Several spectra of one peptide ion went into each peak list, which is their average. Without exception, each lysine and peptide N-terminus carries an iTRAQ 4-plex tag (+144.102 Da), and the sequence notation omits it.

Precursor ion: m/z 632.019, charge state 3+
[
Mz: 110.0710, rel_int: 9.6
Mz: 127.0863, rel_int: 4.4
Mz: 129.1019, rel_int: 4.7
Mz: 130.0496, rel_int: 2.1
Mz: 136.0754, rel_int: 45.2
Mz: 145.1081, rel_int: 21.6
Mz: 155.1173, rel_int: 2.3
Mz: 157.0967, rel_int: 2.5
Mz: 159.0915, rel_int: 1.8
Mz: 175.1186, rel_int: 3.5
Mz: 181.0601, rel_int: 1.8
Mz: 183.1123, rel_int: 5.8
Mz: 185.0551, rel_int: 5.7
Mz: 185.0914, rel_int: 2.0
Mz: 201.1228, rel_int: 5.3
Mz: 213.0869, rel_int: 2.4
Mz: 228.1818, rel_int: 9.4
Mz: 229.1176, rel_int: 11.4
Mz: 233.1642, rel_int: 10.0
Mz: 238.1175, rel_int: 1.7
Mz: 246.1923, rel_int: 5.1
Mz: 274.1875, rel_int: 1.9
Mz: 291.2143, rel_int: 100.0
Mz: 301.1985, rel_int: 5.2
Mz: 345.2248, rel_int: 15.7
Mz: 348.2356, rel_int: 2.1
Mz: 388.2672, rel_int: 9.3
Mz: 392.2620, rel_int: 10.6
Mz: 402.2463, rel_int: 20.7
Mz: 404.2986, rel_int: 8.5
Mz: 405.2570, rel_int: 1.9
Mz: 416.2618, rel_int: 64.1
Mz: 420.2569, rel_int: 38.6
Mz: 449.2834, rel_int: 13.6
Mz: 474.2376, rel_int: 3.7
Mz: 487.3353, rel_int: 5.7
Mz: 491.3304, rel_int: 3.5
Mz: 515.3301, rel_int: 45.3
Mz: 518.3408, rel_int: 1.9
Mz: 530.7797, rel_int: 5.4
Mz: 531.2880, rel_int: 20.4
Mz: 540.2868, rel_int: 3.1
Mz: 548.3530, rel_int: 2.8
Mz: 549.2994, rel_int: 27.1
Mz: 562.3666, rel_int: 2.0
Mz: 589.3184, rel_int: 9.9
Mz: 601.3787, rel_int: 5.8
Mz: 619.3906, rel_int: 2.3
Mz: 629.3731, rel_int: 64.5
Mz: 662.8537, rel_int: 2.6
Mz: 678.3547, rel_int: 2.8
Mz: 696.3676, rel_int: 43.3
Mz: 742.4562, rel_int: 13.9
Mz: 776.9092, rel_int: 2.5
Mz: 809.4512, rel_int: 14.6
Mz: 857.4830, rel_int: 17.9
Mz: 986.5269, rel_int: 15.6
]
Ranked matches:
1. TVAVNIDEVLFEEK, 99%
Modifications: only the fixed ones
Chemical formula: C80[13C]6H140N18[15N]2O27
Bonds covered: 12 of 13
Order not shown by the fragments: T1-V2
Fragment ions:
cleaved tag	145.1081
int(ID-CO)	201.1228
int(ID)	229.1176
y1-NH3	274.1875
y1	291.2143
b2	345.2248
a3	388.2672
y2-H2O	402.2463
b3	416.2618
y2	420.2569
a4	487.3353
b4	515.3301
y3-H2O	531.2880
y3	549.2994
a5	601.3787
b5	629.3731
y4-H2O	678.3547
y4	696.3676
b6	742.4562
y5	809.4512
b7	857.4830
b8	986.5269

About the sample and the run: The origin of the sample is Plasmodium falciparum. Fragmentation mode: HCD.